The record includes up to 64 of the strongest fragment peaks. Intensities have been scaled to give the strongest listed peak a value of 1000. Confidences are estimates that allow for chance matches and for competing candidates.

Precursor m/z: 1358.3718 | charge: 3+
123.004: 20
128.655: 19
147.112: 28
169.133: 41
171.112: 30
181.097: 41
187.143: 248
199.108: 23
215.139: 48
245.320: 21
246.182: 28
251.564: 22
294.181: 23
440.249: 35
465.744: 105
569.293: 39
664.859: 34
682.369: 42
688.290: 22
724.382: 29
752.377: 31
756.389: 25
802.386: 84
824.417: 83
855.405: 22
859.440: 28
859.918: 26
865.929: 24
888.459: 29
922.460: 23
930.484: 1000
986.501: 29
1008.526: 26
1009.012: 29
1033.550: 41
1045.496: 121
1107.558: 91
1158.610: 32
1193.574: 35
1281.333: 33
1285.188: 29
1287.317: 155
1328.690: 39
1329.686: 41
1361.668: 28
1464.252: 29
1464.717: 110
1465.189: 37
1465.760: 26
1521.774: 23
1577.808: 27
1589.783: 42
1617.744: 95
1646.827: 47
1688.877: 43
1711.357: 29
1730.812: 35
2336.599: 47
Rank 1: TLPTLQELHLSDNLLGDAGLQLLC[+57.0215]EGLLDPQC[+57.0215]RLEK
Estimated confidence: probable, 90%
Competing matches: none close
PTMs: carbamidomethylation on C24 and carbamidomethylation on C32
Formula: C176H294N48O58S2
Explained intensity: 59%
Bonds covered: 12 of 35
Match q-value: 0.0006
Source protein: Ribonuclease inhibitor (RNH1, P13489)
Species: Homo sapiens
Measured neutral mass: 4072.094 Da
Order not fixed by the main ion series: T1-L2, P3-H9, S11-L20, C24-E25, G26-L27, P30-E35
Marked peaks: 930.48 -> y7; 187.14 -> a2; 1045.50 -> y8; 465.74 -> y7++; 1617.74 -> y13; 215.14 -> b2; 181.10 -> int(PT-H2O); 1329.69 -> y11 13C; 1033.55 -> b9; 569.29 -> int(PTLQE); 1328.69 -> y11; 440.25 -> int(PTLQ); 664.86 -> y11++; 1158.61 -> y9; 171.11 -> int(LG); 986.50 -> y16++; 1464.25 -> y26++; 147.11 -> y1; 865.93 -> y14++; 294.18 -> b3-H2O; 199.11 -> int(PT); 922.46 -> y15++

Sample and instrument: Sample: Homo sapiens. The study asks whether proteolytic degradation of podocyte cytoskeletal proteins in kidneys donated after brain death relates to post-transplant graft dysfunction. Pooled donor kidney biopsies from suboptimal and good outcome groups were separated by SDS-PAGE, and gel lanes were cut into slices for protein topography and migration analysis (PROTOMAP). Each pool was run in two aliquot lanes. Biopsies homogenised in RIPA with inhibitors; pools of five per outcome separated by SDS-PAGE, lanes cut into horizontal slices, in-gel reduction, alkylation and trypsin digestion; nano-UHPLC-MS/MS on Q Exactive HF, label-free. Sample details: run type: fraction series; material: kidney cortex biopsy, pooled; fraction: gel slice 14. The peptides result from digestion with trypsin. The mass spectrometer used for acquisition was Q Exactive HF.